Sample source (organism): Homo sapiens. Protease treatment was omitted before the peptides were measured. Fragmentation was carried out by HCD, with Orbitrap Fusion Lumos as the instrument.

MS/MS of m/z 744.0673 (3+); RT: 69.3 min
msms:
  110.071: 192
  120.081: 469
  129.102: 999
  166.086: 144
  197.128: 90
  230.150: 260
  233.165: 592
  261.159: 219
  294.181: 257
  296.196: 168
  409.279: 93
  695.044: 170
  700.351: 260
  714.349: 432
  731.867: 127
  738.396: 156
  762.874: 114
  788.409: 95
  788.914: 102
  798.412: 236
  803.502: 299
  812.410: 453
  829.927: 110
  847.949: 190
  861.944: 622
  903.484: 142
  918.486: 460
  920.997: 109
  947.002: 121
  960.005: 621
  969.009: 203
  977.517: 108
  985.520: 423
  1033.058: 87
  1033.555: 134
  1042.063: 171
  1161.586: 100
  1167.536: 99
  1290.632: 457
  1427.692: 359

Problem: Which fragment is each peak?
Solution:
- 166.086: y1
- 294.181: y2
- 803.502: y7
- 920.997: y16 2+
- 985.520: y17 2+
- 1042.063: y18 2+
- 695.044: y18 3+
- 261.159: b2
- 1161.586: b10
- 1290.632: b11
- 1427.692: b12
- 714.349: b12 2+
- 762.874: b13 2+
- 812.410: b14 2+
- 861.944: b15 2+
- 918.486: b16 2+
- 969.009: b17 2+
- 1033.058: b18 2+
- 1033.555: y18-NH3 2+
- 960.005: b17-H2O 2+
- 233.165: a2
- 738.396: p-NH3 3+
- 197.128: PV internal
- 230.150: TK internal
- 296.196: PVV internal
- 409.279: PVVL internal
- 110.071: imm. H
- 120.081: imm. F

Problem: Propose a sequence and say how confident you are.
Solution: FLEEATRVSQEHPVVLTKF, probability 0.99